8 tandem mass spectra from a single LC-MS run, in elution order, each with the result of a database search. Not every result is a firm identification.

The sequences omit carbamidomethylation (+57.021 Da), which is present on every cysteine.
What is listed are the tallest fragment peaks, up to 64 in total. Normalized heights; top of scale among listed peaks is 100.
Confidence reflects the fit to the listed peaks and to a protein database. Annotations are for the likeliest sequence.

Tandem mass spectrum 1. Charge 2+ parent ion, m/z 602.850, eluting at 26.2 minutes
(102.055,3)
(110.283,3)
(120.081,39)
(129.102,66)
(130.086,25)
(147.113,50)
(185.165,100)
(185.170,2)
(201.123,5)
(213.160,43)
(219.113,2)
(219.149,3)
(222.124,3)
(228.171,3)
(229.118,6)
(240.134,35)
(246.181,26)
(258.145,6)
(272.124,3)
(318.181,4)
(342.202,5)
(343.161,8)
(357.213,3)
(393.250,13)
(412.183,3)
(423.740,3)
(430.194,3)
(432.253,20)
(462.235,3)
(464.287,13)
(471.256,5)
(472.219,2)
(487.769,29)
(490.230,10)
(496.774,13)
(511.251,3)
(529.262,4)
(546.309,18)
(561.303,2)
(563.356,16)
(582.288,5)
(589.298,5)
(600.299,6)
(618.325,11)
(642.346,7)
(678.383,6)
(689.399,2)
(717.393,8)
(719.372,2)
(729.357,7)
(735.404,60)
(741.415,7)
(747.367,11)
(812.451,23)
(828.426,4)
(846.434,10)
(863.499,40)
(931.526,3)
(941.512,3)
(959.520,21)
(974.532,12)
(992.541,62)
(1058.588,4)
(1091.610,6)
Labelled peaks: no ion series assigned
Peptide matches: not identified

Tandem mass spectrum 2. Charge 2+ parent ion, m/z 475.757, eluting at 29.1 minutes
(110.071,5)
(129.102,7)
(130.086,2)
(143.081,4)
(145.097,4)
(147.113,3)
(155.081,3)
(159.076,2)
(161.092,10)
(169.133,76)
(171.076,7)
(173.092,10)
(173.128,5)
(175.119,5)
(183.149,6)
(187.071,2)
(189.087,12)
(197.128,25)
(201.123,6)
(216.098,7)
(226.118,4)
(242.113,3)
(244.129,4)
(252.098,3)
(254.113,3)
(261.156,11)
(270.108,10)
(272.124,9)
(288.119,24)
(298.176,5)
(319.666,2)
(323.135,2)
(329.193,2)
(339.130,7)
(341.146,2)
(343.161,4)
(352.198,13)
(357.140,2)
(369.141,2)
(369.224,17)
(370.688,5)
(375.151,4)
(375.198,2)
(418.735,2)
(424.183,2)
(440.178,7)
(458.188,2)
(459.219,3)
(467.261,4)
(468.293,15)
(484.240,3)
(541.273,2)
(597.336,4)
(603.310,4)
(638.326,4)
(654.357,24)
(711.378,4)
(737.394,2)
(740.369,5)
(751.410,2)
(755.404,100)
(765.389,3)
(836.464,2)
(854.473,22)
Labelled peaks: no ion series assigned
Peptide matches: unidentified

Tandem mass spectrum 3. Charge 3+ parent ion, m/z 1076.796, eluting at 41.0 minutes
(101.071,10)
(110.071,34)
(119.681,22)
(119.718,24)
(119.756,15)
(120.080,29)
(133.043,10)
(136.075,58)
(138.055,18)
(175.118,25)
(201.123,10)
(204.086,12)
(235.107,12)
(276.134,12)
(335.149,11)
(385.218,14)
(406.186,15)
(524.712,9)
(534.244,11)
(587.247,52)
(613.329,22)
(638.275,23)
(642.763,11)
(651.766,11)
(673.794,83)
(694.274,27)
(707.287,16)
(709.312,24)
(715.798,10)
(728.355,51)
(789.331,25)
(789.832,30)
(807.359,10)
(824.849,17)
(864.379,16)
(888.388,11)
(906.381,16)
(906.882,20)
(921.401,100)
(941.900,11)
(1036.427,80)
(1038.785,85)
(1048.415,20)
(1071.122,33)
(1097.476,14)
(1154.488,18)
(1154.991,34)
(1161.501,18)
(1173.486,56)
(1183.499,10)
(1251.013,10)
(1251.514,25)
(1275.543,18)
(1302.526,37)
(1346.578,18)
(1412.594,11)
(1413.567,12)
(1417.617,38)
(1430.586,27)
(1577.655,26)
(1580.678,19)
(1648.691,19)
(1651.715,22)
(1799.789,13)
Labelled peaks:
* 175.118 = y1+
* 335.149 = y2+
* 406.186 = y3+
* 534.244 = y4+
* 694.274 = y5+
* 807.359 = y6+
* 864.379 = y7+
* 921.401 = y8+
* 1036.427 = y9+
* 1173.486 = y10+
* 587.247 = y10++
* 1302.526 = y11+
* 651.766 = y11++
* 1430.586 = y12+
* 715.798 = y12++
* 1577.655 = y13+
* 789.331 = y13++
* 1648.691 = y14+
* 824.849 = y14++
* 906.381 = y15++
* 941.900 = y16++
* 1251.013 = y21++
* 385.218 = b3+
* 613.329 = b5+
* 728.355 = b6+
* 888.388 = b7+
* 1048.415 = b8+
* 524.712 = b8++
* 1161.501 = b9+
* 1275.543 = b10+
* 638.275 = b10++
* 1346.578 = b11+
* 673.794 = b11++
* 1417.617 = b12+
* 709.312 = b12++
* 1580.678 = b13+
* 1651.715 = b14+
* 1154.488 = b19++
* 642.763 = y11-H2O++
* 1413.567 = y12-NH3+
* 707.287 = y12-NH3++
* 201.123 = a2+
* 1071.122 = p-NH3+++
* 235.107 = int. AY
* 276.134 = int. FQ
* 101.071 = immonium Q
* 110.071 = immonium H
* 120.080 = immonium F
* 133.043 = immonium C(cam)
* 136.075 = immonium Y
* 789.832 = y13++ 13C
* 906.882 = y15++ 13C
* 1154.991 = b19++ 13C
* 1251.514 = y21++ 13C
Peptide matches:
- DIRVEDCCLNAAYAFQEHDGGLCQACR - 99%
Calculated monoisotopic mass: 3227.3641 Da
Bond coverage: 23 of 26
From protein: Properdin (Cfp, P11680)
Order taken from the database: D1-R3, V4-E5

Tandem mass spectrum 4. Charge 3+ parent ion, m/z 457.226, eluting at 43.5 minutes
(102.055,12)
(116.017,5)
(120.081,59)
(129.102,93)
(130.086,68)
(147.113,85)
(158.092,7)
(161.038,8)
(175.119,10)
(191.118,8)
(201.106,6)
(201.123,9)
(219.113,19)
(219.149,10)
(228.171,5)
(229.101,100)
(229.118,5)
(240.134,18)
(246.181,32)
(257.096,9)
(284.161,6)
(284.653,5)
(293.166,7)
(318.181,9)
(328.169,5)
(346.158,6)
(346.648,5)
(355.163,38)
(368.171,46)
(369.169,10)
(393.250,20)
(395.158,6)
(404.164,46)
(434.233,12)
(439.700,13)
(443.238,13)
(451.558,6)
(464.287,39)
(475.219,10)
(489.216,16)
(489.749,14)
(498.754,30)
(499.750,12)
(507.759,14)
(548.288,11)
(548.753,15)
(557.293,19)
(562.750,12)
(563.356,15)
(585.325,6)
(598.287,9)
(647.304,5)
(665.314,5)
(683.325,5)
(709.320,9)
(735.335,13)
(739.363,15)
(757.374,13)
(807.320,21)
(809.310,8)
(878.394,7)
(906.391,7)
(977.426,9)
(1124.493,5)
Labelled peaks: no ion series assigned
Peptide matches: unassigned

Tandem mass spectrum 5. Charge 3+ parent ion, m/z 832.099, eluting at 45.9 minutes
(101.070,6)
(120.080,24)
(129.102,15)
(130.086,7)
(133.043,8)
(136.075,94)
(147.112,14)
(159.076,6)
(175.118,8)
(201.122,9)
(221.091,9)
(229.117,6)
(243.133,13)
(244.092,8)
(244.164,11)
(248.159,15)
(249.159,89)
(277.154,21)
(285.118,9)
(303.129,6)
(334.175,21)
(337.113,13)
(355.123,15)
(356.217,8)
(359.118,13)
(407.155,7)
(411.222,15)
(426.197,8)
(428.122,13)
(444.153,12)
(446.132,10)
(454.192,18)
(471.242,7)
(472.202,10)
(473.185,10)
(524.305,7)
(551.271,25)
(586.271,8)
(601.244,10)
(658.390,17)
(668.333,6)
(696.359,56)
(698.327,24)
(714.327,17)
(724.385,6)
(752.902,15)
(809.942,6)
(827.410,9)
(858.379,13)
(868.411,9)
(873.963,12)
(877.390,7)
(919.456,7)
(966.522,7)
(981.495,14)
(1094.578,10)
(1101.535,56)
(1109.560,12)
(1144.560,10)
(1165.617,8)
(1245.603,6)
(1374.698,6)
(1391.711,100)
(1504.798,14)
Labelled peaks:
* 147.112 = y1+
* 248.159 = y2+
* 411.222 = y3+
* 524.305 = y4+
* 724.385 = y6+
* 966.522 = y8+
* 1094.578 = y9+
* 1165.617 = y10+
* 1391.711 = y12+
* 696.359 = y12++
* 1504.798 = y13+
* 752.902 = y13++
* 873.963 = y15++
* 1109.560 = y20++
* 277.154 = b2+
* 334.175 = b3+
* 877.390 = b8+
* 129.102 = y1-H2O+
* 130.086 = y1-NH3+
* 249.159 = a2+
* 201.122 = int. DI-CO
* 221.091 = int. YG
* 229.117 = int. DI
* 243.133 = int. IE
* 244.092 = int. GAD
* 356.217 = int. IEL
* 359.118 = int. GADD
* 407.155 = int. YGAD
* 426.197 = int. PEAQ
* 471.242 = int. DIEL
* 473.185 = int. DDIE
* 668.333 = int. PEAQNK
* 101.070 = immonium Q
* 136.075 = immonium Y
Peptide matches:
- IYGADDIELLPEAQNKAEIYTK - 99%
Calculated monoisotopic mass: 2493.2639 Da
Bond coverage: 14 of 21
From protein: C-1-tetrahydrofolate synthase, cytoplasmic (Mthfd1, Q922D8)
Order taken from the database: I1-Y2, A4-I7, P11-E12, N15-K16, A17-E18

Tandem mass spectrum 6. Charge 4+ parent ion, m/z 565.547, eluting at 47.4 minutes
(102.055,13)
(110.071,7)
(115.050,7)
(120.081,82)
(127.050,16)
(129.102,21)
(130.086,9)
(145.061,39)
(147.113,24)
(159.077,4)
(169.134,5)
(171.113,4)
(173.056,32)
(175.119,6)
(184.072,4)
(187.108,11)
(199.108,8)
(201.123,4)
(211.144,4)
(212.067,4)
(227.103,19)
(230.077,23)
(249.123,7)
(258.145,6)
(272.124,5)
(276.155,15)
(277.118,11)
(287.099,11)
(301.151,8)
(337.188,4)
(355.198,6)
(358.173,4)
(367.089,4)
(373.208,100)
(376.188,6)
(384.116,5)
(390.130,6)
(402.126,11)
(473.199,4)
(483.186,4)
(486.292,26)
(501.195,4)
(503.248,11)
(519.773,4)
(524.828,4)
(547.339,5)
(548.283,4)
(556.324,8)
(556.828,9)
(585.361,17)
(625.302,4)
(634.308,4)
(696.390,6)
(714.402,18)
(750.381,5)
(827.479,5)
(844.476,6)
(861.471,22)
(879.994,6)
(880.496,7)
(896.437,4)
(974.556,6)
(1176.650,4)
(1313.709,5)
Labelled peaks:
* 147.113 = y1+
* 276.155 = y2+
* 373.208 = y3+
* 187.108 = y3++
* 486.292 = y4+
* 585.361 = y5+
* 714.402 = y6+
* 861.471 = y7+
* 974.556 = y8+
* 1176.650 = y10+
* 1313.709 = y11+
* 844.476 = y14++
* 879.994 = y15++
* 173.056 = b2+
* 230.077 = b3+
* 287.099 = b4+
* 402.126 = b5+
* 501.195 = b6+
* 129.102 = y1-H2O+
* 130.086 = y1-NH3+
* 258.145 = y2-H2O+
* 355.198 = y3-H2O+
* 212.067 = b3-H2O+
* 384.116 = b5-H2O+
* 483.186 = b6-H2O+
* 634.308 = b13-H2O++
* 145.061 = a2+
* 473.199 = a6+
* 115.050 = int. GG
* 171.113 = int. VA
* 199.108 = int. PE-CO
* 211.144 = int. LP
* 227.103 = int. PE
* 249.123 = int. FE-CO
* 272.124 = int. GDV
* 277.118 = int. FE
* 376.188 = int. FEV
* 102.055 = immonium E
* 110.071 = immonium H
* 120.081 = immonium F
* 880.496 = y15++ 13C
Peptide matches:
- DGGGDVAFVKHTTIFEVLPEK - 99%
Calculated monoisotopic mass: 2258.1583 Da
Bond coverage: 16 of 20
Order taken from the database: D1-G2, F8-K10

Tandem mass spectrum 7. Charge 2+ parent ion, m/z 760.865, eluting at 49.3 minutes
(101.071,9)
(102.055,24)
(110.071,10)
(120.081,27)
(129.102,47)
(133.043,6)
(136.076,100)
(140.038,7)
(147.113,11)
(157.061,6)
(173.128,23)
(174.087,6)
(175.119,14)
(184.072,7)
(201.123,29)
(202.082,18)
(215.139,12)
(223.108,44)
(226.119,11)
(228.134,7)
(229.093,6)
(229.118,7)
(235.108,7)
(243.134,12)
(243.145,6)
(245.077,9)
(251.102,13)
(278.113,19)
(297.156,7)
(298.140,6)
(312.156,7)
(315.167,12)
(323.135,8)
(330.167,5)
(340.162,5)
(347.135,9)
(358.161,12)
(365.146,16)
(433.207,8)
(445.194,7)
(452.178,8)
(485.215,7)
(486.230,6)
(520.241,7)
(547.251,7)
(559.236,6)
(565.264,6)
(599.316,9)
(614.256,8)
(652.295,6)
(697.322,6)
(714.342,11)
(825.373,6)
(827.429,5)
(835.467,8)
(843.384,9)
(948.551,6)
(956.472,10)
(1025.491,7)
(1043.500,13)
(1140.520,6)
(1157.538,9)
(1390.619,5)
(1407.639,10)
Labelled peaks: no ion series assigned
Peptide matches: none found

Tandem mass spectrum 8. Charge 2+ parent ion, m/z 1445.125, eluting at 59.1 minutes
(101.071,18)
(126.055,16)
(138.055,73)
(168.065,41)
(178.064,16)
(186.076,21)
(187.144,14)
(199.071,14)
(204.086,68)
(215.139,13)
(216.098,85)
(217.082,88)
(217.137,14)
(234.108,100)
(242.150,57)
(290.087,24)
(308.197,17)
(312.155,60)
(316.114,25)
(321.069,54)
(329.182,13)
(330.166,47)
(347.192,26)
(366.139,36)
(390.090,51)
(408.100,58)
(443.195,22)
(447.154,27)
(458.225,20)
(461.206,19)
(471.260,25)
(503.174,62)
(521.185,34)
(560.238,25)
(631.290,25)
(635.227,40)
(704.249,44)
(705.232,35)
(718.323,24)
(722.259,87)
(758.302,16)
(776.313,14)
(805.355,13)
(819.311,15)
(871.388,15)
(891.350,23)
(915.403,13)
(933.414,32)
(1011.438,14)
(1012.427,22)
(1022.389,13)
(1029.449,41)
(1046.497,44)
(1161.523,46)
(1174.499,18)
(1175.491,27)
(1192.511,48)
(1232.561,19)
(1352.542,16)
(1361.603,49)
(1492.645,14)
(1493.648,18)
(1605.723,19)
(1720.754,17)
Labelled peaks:
* 234.108 = y2+
* 347.192 = y3+
* 321.069 = b2+
* 408.100 = b3+
* 521.185 = b4+
* 635.227 = b5+
* 722.259 = b6+
* 819.311 = b7+
* 1029.449 = b9+
* 1192.511 = b10+
* 1352.542 = b11+
* 216.098 = y2-H2O+
* 217.082 = y2-NH3+
* 329.182 = y3-H2O+
* 330.166 = y3-NH3+
* 390.090 = b3-H2O+
* 503.174 = b4-H2O+
* 704.249 = b6-H2O+
* 705.232 = b6-NH3+
* 1011.438 = b9-H2O+
* 1012.427 = b9-NH3+
* 1174.499 = b10-H2O+
* 1175.491 = b10-NH3+
* 187.144 = int. TL-CO
* 215.139 = int. TL
* 242.150 = int. QI
* 308.197 = int. PPL
* 316.114 = int. DAE
* 447.154 = int. DAEM
* 458.225 = int. DTLQ
* 461.206 = int. MIDT
* 471.260 = int. PPLY
* 631.290 = int. PPLYC
* 718.323 = int. PPLYCS
* 101.071 = immonium Q
Peptide matches:
- CCSINSPPLYCSSQIDAEMIDTLQS - 90%
Calculated monoisotopic mass: 2888.2337 Da
Bond coverage: 11 of 24
From protein: Vitamin D-binding protein (Gc, P21614)
Order taken from the database: P8-L9, S12-T22, Q24-S25

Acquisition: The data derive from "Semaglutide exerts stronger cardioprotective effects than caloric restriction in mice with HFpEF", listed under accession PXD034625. The specimen is from Mus musculus. Conditions of this sample: material: blood plasma. The digestion used trypsin. The data were collected using HCD fragmentation.